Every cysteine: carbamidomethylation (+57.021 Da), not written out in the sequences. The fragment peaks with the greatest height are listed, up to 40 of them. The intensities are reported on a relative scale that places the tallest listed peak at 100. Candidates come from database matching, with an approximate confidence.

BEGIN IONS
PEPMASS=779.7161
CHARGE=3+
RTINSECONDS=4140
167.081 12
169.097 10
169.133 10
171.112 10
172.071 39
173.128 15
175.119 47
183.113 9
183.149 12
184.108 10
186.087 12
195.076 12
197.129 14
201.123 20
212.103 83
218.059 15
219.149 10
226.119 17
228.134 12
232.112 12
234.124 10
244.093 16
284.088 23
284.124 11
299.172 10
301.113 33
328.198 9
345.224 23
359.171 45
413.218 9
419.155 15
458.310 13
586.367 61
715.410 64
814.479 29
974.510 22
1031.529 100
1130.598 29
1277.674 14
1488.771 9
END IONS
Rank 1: GNEYASLNPNFVGCVEGALGIR (99%)
Modifications: only the fixed ones | Molecular formula: C101H157N29O33S | Explained intensity: 82% | Bonds covered: 13 of 21 | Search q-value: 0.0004 | Precursor neutral mass: 2336.126 Da | Stretches of unproven order: G1-N2, Y4-N8, P9-N10, G17-A18, G20-I21
Peak identities: y(1)+ at 175.119, y(3)+ at 345.224, y(4)+ at 458.310, y(6)+ at 586.367, y(7)+ at 715.410, y(8)+ at 814.479, y(9)+ at 974.510, y(10)+ at 1031.529, y(11)+ at 1130.598, y(12)+ at 1277.674, y(14)+ at 1488.771, b(2)+ at 172.071, b(3)+ at 301.113, y(3)-NH3+ at 328.198, b(3)-NH3+ at 284.088, internal LG at 171.112, internal SL-CO at 173.128, internal SL-H2O at 183.113, internal NP-CO at 184.108, internal SL at 201.123, internal NP at 212.103, internal GC at 218.059, internal LN at 228.134, internal NE at 244.093, internal GALG at 299.172, internal PNF at 359.171

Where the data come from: Digestion enzyme: trypsin. Frag. method: HCD.